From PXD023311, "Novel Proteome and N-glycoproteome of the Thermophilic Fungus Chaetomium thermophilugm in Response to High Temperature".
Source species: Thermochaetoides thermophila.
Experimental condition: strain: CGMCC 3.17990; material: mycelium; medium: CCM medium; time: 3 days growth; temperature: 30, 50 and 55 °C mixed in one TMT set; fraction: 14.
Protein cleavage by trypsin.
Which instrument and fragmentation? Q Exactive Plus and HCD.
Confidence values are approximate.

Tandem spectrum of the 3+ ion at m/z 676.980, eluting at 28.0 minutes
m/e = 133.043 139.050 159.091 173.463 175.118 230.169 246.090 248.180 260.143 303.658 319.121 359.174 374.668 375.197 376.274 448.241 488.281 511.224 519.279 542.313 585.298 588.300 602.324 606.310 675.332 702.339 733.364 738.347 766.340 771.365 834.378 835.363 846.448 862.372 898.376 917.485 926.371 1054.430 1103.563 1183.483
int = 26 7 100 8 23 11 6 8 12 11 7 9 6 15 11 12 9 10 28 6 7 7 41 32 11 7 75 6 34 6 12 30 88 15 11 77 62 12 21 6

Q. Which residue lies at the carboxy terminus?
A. R = arginine.

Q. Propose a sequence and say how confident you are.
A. [TMT6plex]-M[Oxidation]AASC[Carbamidomethyl]C[Carbamidomethyl]WALMNIAER
Match confidence: almost certain, 99%

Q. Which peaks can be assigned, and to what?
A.
* 175.118 = y1
* 375.197 = y3
* 488.281 = y4
* 602.324 = y5
* 733.364 = y6
* 846.448 = y7
* 917.485 = y8
* 1103.563 = y9
* 448.241 = b2
* 519.279 = b3
* 606.310 = b4
* 766.340 = b5
* 926.371 = b6
* 1183.483 = b8
* 585.298 = y5-NH3
* 542.313 = b4-CH4SO
* 588.300 = b4-H2O
* 702.339 = b5-CH4SO
* 862.372 = b6-CH4SO
* 738.347 = a5
* 898.376 = a6
* 246.090 = internal MN
* 359.174 = internal LMN
* 133.043 = imm C(cam)
* 159.091 = imm W
* 230.169 = intact tag

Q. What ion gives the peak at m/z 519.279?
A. The peak at m/z 519.279 is assigned to b3, which represents the first 3 residues (MAA), charge 1+.

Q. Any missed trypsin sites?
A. It has none.

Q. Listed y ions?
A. y1, y3, y4, y5, y6, y7, y8 and y9.